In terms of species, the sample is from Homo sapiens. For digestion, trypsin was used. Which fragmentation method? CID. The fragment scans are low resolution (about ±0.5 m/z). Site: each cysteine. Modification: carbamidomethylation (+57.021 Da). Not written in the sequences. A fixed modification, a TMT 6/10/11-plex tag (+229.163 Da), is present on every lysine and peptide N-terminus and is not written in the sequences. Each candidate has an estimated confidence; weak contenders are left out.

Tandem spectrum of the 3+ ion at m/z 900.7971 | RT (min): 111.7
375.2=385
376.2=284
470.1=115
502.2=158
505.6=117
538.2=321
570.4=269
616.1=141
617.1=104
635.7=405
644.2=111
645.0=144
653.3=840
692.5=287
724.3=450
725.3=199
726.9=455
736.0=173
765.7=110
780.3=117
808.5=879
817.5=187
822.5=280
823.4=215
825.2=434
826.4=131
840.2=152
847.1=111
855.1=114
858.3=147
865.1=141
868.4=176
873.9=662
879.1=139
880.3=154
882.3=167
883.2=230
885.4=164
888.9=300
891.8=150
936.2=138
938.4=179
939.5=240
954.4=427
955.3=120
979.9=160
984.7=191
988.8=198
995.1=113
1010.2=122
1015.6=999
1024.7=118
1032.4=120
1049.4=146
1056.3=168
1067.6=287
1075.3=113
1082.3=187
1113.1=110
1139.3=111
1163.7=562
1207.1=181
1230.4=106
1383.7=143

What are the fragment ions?
375.2 -> y3 +SIR, 538.2 -> y4 +Y, 653.3 -> y5 +D, 724.3 -> y6 +A, 825.2 -> y7 +T, 954.4 -> y8 +E, 1067.6 -> y9 +L, 502.2 -> b3 +SNA, 939.5 -> b7, 635.7 -> b10++ +AEM, 1383.7 -> b11 +L, 692.5 -> b11++, 736.0 -> b12++ +S, 817.5 -> b13++ +Y, 873.9 -> b14++ +L, 938.4 -> b15++ +E, 1024.7 -> b17++ +TA, 1082.3 -> b18++ +D, 1163.7 -> b19++ +Y, 1207.1 -> b20++ +S, 822.5 -> b6-H2O, 726.9 -> b12-H2O++, 808.5 -> b13-H2O++, 865.1 -> b14-H2O++, 1015.6 -> b17-H2O++, 725.3 -> y6 isotope, 826.4 -> y7 isotope, 955.3 -> y8 isotope

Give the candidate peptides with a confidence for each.
SNAPQIVAEMLSYLETADYSIR, probability 99%

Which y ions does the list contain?
y3, y4, y5, y6, y7, y8 and y9.

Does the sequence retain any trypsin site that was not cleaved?
It has none.

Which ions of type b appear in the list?
b3, b7, b10, b11, b12, b13, b14, b15, b17, b18, b19 and b20.